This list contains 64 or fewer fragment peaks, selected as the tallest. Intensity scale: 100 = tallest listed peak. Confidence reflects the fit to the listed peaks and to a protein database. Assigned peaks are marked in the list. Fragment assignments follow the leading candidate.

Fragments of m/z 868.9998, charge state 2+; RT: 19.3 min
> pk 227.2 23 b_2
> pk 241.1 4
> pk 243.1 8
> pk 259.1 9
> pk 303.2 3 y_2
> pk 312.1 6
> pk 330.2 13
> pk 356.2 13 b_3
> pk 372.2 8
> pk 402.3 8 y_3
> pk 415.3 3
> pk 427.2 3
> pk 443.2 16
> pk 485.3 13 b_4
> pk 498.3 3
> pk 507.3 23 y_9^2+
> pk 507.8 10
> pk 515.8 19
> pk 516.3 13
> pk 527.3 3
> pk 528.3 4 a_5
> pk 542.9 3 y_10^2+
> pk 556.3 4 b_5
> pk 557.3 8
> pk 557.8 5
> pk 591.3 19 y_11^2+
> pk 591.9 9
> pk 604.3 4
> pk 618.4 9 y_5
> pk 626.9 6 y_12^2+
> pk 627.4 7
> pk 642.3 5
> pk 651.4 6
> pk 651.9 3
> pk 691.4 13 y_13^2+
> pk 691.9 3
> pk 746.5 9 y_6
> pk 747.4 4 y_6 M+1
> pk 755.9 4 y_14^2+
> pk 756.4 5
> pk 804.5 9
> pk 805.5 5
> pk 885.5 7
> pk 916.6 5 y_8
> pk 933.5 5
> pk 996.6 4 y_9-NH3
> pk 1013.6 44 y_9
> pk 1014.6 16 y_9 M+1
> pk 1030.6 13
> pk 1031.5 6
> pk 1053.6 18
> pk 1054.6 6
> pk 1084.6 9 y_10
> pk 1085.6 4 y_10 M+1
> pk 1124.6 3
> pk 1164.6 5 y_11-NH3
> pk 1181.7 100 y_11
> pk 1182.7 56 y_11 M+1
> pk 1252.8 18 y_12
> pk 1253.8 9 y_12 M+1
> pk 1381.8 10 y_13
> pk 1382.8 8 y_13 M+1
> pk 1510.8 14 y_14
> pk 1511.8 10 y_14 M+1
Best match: IIEEAPAPGIKSEVRK - 99%
Formula: C77H133N21O24 | Monoisotopic mass: 1735.9832 Da | Cleavages seen: 11 of 15 | From protein: Methylcrotonoyl-CoA carboxylase subunit alpha, mitochondrial (MCCC1, Q96RQ3) | Protein's organism: Homo sapiens | Neutral mass: 1735.985 Da | Stretches of unproven order: G9-I10, S12-E13, R15-K16

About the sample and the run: The sample under study is from Homo sapiens. Sample details: strain: HEK293A; material: cells; genotype: co-transfected NTD-RRP1B and CTD-PP1g split TurboID; treatment: biotin labeling; time: 4 h biotin labeling; extract: streptavidin affinity purification, on-bead digestion. Digest: trypsin. The instrument in this experiment was LTQ Orbitrap; ions were fragmented by HCD. Fragment m/z values are accurate only to about 0.5.